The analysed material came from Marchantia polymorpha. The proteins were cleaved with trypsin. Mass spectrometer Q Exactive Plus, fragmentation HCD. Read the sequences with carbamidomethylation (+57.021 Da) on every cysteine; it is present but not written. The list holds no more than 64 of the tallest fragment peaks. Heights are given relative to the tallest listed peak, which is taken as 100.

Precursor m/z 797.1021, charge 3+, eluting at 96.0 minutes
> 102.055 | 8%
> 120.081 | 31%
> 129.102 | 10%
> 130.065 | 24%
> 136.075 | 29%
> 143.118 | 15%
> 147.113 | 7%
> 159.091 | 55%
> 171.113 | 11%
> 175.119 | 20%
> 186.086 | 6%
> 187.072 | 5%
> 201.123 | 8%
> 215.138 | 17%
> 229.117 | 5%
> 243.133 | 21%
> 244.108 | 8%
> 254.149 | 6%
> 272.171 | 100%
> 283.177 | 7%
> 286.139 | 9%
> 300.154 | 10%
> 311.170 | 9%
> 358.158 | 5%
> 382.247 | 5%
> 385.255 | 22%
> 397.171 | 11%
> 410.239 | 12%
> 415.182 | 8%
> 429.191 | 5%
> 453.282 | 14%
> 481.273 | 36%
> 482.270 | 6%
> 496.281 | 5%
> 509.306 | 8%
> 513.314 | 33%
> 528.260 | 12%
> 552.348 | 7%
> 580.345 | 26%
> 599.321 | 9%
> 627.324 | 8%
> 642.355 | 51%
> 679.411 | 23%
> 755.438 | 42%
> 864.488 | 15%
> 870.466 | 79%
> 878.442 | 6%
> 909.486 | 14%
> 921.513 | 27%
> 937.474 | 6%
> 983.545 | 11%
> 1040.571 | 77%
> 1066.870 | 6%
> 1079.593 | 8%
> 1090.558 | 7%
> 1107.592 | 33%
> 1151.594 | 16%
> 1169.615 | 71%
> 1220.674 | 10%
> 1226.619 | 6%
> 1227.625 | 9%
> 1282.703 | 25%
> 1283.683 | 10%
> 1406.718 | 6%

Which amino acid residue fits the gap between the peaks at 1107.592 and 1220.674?
The residue mass of leucine or isoleucine (L/I) is 113.084, which matches the gap of 113.082.

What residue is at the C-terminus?
Arginine, R.

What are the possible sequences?
#1 AVGPGVVVGQGWIEGLDLEQIPR [99%]

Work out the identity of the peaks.
mz,ion
175.12,y1
272.17,y2
385.26,y3
513.31,y4
642.36,y5
755.44,y6
870.47,y7
983.55,y8
1040.57,y9
1169.62,y10
1282.70,y11
171.11,b2
481.27,b6
580.35,b7
679.41,b8
864.49,b10
921.51,b11
1107.59,b12
1220.67,b13
496.28,y4-NH3
1151.59,y10-H2O
1090.56,b12-NH3
143.12,a2
453.28,a6
552.35,a7
1079.59,a12
186.09,internal GQ
187.07,internal EG
201.12,internal LD-CO
215.14,internal IE-CO
229.12,internal LD
243.13,internal IE
244.11,internal GW
254.15,internal VGP
286.14,internal GLD
300.15,internal IEG
311.17,internal VGPG
358.16,internal DLE
415.18,internal EGLD
509.31,internal PGVVVG
102.06,imm. E
159.09,imm. W